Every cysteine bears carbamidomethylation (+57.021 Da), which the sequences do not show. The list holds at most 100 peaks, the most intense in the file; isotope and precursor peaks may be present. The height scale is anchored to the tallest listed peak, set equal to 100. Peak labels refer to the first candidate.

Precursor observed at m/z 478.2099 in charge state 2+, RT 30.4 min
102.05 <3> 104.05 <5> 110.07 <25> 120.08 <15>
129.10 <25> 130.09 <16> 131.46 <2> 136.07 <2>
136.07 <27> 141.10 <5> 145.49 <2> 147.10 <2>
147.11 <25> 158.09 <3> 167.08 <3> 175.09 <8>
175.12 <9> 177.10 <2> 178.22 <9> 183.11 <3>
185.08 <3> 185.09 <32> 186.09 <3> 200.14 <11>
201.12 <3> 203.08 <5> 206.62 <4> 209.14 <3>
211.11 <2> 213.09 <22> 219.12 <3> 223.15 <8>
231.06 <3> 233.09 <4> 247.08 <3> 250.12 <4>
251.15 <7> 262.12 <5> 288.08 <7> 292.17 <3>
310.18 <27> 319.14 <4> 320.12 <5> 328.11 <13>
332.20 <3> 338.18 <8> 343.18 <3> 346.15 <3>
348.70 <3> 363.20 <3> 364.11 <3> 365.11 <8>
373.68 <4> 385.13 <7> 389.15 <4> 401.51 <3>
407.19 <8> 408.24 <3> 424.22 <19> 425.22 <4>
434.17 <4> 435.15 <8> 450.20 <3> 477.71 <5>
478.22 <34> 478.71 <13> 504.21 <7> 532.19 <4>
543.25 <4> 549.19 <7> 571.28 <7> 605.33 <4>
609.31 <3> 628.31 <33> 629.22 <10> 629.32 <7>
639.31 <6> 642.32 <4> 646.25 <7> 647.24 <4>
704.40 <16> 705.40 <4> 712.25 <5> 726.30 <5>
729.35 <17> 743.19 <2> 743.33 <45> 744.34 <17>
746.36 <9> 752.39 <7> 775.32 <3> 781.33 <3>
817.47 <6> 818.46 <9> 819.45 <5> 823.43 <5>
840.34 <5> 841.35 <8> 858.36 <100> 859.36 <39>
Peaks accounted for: 147.11 (y1); 310.18 (y2); 424.22 (y3); 571.28 (y4); 628.31 (y5); 743.33 (y6); 858.36 (y7); 213.09 (b2); 328.11 (b3); 385.13 (b4); 646.25 (b6); 129.10 (y1-H2O); 130.09 (y1-NH3); 292.17 (y2-H2O); 407.19 (y3-NH3); 726.30 (y6-NH3); 840.34 (y7-H2O); 629.22 (b6-NH3); 185.09 (a2); 231.06 (internal DD); 262.12 (internal FN); 288.08 (internal DDG); 319.14 (internal GFN); 320.12 (internal DGF); 434.17 (internal DGFN); 435.15 (internal DDGF); 120.08 (imm(F)); 136.07 (imm(Y)); 186.09 (a2 13C); 425.22 (y3 13C); 629.32 (y5 13C); 744.34 (y6 13C); 859.36 (y7 13C)
Peptide: PDDGFNYK
Confidence: 0.99
Molecular formula: C43H58N10O15
Calculated monoisotopic mass: 954.4083 Da
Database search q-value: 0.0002
From protein: Calumenin (CALU, O43852)
Location: 143-150
Precursor neutral mass: 954.405 Da
Specificity: one end was not made by the enzyme
Residues the ladder does not order: none

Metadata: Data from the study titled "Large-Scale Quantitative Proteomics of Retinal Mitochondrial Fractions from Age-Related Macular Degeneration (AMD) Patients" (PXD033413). Sample organism: Homo sapiens. The sample: material: retinal pigment epithelium, organelle-enriched fraction; clinical group: early AMD (Minnesota Grading System stage 2). Protease for the digest: trypsin. Instrument: Orbitrap Fusion Lumos.